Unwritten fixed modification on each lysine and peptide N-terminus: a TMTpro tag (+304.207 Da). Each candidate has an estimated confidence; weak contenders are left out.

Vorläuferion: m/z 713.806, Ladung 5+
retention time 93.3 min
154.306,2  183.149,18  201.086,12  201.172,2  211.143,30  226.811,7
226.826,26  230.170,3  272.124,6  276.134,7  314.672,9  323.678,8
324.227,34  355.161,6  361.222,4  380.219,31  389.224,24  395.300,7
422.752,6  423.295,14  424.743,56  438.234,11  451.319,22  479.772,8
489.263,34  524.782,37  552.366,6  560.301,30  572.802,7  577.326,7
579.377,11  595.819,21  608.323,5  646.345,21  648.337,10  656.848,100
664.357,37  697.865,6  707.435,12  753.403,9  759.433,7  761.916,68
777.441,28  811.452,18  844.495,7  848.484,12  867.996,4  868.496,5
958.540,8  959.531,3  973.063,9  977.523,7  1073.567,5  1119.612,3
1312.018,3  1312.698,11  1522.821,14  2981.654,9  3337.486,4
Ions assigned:
ion	m/z
y_1	451.32
y_2	579.38
y_3	707.44
y_4	844.50
y_4(2+)	422.75
y_5	958.54
y_5(2+)	479.77
y_6	1073.57
y_7(2+)	572.80
y_8(2+)	608.32
y_9	1312.70
y_9(2+)	656.85
y_9(3+)	438.23
y_11	1522.82
y_11(2+)	761.92
y_12(2+)	811.45
y_13(2+)	868.00
y_15(2+)	973.06
b_4	577.33
b_5	664.36
b_6	777.44
b_7	848.48
b_8	977.52
y_9-NH3(2+)	648.34
y_11-NH3(2+)	753.40
b_5-H2O	646.35
b_6-H2O	759.43
int. IP-CO	183.15
int. AE	201.09
int. IP	211.14
int. AEA	272.12
int. AFG	276.13
int. IIP	324.23
int. PAAD	355.16
int. PIIV	423.30
y_13(2+)+i	868.50
Proposed sequence: GGASSIAEAAAFGIIPIIVPLPAADNHQQK [99%]
Explained intensity: 64% | Backbone bonds with an ion: 18 of 29 | From protein: UDP-N-acetylglucosamine--N-acetylmuramyl-(pentapeptide) pyrophosphoryl-undecaprenol N-acetylglucosamine transferase (murG, Q6MIG1) | Species: Bdellovibrio bacteriovorus | Measured neutral mass: 3563.994 Da

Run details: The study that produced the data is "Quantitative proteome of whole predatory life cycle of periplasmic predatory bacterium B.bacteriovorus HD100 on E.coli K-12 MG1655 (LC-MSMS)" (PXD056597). Species: Bdellovibrio bacteriovorus HD100. Protease: trypsin. The mass spectrometer was Orbitrap Fusion Lumos.